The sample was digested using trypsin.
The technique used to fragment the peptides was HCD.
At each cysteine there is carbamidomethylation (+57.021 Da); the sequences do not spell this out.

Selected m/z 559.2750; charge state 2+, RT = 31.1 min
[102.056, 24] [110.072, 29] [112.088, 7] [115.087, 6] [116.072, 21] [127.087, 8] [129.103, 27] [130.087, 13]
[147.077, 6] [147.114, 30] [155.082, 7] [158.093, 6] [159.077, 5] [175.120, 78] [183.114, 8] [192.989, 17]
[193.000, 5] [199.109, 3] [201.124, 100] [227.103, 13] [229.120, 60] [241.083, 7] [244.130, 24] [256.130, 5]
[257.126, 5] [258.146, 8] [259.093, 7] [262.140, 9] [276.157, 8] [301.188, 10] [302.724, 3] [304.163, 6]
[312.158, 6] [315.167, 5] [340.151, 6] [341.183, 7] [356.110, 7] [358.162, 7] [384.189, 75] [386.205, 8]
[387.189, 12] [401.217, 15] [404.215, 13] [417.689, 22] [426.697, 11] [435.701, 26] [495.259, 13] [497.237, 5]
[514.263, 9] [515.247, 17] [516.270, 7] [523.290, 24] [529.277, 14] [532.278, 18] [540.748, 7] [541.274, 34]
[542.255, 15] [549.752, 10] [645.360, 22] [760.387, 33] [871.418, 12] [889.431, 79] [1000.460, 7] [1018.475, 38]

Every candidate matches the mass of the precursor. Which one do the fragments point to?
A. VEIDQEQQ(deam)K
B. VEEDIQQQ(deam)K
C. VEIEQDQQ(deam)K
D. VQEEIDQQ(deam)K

B fits best.

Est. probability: 98%
Fragment assignments:
- 201.124: a(2)
- 889.431: y(7)
- 229.120: b(2)
- 1018.475: y(8)
- 760.387: y(6)
- 147.114: y(1)
- 129.103: y(1)-H2O
- 102.056: imm(E)
- 645.360: y(5)
- 532.278: y(4)
- 515.247: y(4)-NH3
- 404.215: y(3)
- 130.087: y(1)-NH3
- 871.418: y(7)-H2O
- 387.189: y(3)-NH3
- 514.263: y(4)-H2O
- 386.205: y(3)-H2O
- 258.146: y(2)-H2O
- 276.157: y(2)
- 1000.460: y(8)-H2O
- 241.083: int EE-H2O
- 259.093: int EE
- 358.162: b(3)
- 340.151: b(3)-H2O
- 257.126: int QQ